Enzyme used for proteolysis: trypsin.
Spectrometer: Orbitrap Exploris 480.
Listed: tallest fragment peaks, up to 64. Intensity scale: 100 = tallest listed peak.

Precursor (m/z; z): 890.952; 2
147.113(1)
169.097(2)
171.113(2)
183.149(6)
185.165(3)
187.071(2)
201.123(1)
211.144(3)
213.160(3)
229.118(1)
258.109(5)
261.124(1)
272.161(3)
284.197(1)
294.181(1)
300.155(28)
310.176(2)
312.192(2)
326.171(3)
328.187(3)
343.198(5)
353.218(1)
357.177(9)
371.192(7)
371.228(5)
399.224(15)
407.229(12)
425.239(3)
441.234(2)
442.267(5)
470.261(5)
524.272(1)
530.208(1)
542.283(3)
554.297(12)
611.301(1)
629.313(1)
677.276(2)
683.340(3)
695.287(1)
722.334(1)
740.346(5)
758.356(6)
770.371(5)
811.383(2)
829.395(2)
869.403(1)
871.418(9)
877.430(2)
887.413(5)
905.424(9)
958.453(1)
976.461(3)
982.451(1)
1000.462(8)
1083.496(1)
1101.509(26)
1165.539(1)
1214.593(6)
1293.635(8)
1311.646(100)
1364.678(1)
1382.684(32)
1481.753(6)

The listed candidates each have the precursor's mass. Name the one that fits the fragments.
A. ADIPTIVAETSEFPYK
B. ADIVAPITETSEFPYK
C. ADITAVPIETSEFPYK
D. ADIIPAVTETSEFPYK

Option B, ADIVAPITETSEFPYK. Matching the b and y ions to the spectrum gives 11 for A, 17 for B, 11 for C and 12 for D.

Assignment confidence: 0.99
Marked peaks:
  147.11 y1
  310.18 y2
  407.23 y3
  554.30 y4
  683.34 y5
  770.37 y6
  871.42 y7
  1000.46 y8
  1101.51 y9
  1214.59 y10
  1311.65 y11
  1382.68 y12
  1481.75 y13
  187.07 b2
  300.16 b3
  399.22 b4
  470.26 b5
  982.45 y8-H2O
  1083.50 y9-H2O
  1293.64 y11-H2O
  1364.68 y12-H2O
  272.16 a3
  371.23 a4
  442.27 a5
  169.10 AP internal
  171.11 VA internal
  183.15 PI-CO internal
  185.17 IV-CO internal
  201.12 DI-CO internal
  211.14 PI internal
  213.16 IV internal
  229.12 DI internal
  261.12 PY internal
  284.20 IVA internal
  294.18 PIT-H2O internal
  312.19 PIT internal
  328.19 DIV internal
  441.23 PITE internal
  542.28 PITET internal
  629.31 PITETS internal